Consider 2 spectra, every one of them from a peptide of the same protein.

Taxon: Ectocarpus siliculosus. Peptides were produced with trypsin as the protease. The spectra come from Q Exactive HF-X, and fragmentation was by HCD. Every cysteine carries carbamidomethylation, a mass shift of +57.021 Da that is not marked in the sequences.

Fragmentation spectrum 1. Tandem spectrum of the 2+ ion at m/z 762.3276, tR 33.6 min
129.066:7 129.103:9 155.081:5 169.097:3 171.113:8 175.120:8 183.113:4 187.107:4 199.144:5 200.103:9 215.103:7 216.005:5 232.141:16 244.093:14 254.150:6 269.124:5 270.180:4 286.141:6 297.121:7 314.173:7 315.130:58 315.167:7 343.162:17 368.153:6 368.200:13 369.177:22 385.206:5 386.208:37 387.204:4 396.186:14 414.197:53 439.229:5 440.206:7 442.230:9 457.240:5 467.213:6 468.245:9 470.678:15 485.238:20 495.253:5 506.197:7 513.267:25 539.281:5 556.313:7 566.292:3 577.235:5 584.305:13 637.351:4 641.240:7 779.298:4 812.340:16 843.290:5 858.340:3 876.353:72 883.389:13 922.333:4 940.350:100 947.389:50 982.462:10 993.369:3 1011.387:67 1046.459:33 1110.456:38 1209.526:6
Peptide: AGADVVAPSDM[+15.9949]M[+15.9949]DGR - 99%
Fragment ions: 129.066 b_2; 169.097 int(AP); 171.113 int(VA); 175.120 y_1; 187.107 int(DV-28); 199.144 int(VV); 200.103 b_3; 215.103 int(DV); 232.141 y_2; 244.093 int(GAD); 270.180 int(VVA); 286.141 int(ADV); 297.121 b_4-18; 314.173 int(DVV); 315.130 b_4; 343.162 int(GADV); 385.206 int(ADVV); 396.186 b_5-18; 414.197 b_5; 470.678 y_8^2; 495.253 b_6-18; 506.197 y_9^2; 513.267 b_6; 556.313 a_7; 566.292 b_7-18; 584.305 b_7; 641.240 y_5; 779.298 y_7-64; 843.290 y_7; 876.353 y_8-64; 922.333 y_8-18; 940.350 y_8; 947.389 y_9-64; 993.369 y_9-18; 1011.387 y_9; 1046.459 y_10-64; 1110.456 y_10; 1209.526 y_11

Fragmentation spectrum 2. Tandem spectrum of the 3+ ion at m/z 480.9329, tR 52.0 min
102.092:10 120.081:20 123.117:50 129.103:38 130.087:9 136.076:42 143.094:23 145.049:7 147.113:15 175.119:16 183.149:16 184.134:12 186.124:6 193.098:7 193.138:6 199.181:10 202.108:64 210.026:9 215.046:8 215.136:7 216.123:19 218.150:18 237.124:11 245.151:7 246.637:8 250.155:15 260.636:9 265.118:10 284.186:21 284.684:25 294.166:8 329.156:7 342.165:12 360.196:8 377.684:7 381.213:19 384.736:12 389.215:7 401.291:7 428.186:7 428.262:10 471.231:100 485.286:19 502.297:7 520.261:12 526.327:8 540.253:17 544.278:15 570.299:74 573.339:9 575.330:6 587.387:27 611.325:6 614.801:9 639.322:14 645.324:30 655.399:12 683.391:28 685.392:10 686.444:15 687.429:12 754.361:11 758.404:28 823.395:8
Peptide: RAGADVILTYYAK - 99%
Fragment ions: 129.103 y_1-18; 130.087 y_1-17; 136.076 imm Y; 147.113 y_1; 218.150 y_2; 381.213 y_3; 471.231 b_5; 544.278 y_4; 570.299 b_6; 645.324 y_5; 758.404 y_6
Likely interfering peptide: RGDPNVIIALAGNK (3+), giving 329.156 b_3; 389.215 y_4; 502.297 y_5; 540.253 b_5; 573.339 y_6; 639.322 b_6

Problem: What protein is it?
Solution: Delta-aminolevulinic acid dehydratase (ALAD, D8LEC7).

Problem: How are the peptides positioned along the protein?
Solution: AGADVVAPSDMMDGR (241-255), RAGADVILTYYAK (388-400).

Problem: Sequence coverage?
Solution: Coverage = 28/412 residues = 7%.